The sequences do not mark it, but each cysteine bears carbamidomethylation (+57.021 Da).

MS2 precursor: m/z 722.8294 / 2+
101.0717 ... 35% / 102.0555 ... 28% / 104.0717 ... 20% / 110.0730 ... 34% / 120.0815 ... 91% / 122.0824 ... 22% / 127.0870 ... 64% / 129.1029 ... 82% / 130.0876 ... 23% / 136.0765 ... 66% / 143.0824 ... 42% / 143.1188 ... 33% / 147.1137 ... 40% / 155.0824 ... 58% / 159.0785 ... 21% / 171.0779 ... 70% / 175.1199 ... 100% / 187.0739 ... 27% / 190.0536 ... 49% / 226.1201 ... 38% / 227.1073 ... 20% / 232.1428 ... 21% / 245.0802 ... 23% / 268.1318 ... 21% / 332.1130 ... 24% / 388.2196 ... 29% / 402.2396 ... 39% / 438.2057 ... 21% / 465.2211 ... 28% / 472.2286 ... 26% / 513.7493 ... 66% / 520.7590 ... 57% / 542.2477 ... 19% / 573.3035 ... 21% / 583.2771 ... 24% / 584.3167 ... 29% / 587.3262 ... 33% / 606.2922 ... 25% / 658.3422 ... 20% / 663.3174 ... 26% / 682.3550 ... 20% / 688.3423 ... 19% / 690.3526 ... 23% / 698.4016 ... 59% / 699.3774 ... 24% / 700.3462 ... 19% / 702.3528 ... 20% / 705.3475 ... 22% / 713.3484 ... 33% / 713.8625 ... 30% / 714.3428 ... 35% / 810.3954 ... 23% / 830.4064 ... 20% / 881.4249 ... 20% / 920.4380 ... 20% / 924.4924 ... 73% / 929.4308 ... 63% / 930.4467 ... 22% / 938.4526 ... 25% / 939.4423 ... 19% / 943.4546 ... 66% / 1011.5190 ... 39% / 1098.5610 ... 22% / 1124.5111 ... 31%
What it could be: {"[Acetyl]-M[Oxidation]DESPEPLQQGR": "99%"}
Modifications: acetylation on the N-terminus and oxidation on M1; Formula: C58H93N17O24S; Mass error: +9.8 ppm; Explained intensity: 20%; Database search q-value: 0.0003; Protein: Sulfate anion transporter 1 (SLC26A1, Q9H2B4); Residues: 1-12; Order taken from the database: D2-E3, P5-E6, P7-Q10
Peak labels: {"immonium Q": 101.0717, "immonium E": 102.0555, "y1": 175.1199, "b1": 190.0536, "y2": 232.1428, "y5-17": 584.3167, "y6": 698.4016, "y7-17": 810.3954, "y8": 924.4924, "y9": 1011.5190}

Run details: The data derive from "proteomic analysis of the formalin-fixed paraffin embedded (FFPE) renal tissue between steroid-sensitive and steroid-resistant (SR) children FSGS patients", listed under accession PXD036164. The sample was prepared from Homo sapiens. FFPE sections deparaffinized (xylene, ethanol series), lysed/reduced/alkylated at 99°C, trypsin digested, C18 desalted; EASY-nLC 1200 C18 75 min gradient on Q Exactive HF-X, DDA, HCD. Recorded for this sample: material: kidney biopsy, formalin-fixed paraffin-embedded; clinical group: focal segmental glomerulosclerosis (children). Digestion of the proteins employed trypsin. Peptide fragmentation: HCD.